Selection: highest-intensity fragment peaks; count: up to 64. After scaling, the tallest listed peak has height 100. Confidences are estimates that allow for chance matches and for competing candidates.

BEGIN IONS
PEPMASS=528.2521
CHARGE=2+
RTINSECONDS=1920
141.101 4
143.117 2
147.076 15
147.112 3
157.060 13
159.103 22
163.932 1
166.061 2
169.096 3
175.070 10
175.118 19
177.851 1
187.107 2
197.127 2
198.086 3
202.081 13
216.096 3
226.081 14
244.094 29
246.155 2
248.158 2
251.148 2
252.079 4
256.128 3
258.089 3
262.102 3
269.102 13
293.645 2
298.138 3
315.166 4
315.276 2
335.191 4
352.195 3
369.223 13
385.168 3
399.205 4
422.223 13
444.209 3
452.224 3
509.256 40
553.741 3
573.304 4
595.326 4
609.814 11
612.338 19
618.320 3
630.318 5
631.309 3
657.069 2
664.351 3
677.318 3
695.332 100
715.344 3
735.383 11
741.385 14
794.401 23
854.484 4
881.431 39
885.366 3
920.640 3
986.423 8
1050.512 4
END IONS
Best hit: SSSVWSSSTK 0.99
Modifications: none
Chemical formula: C44H70N12O18
Cleavages seen: 8 of 9
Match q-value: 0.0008
Termini: one end was not made by the enzyme
Matched peaks: 147.076 a2; 147.112 y1; 157.060 b2-H2O; 169.096 SV-H2O internal; 175.070 b2; 187.107 SV internal; 244.094 b3-H2O; 248.158 y2; 262.102 b3; 335.191 y3; 422.223 y4; 509.256 y5; 677.318 y6-H2O; 695.332 y6; 794.401 y7; 881.431 y8

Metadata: Biological source: Arabidopsis thaliana. Proteins were digested with trypsin.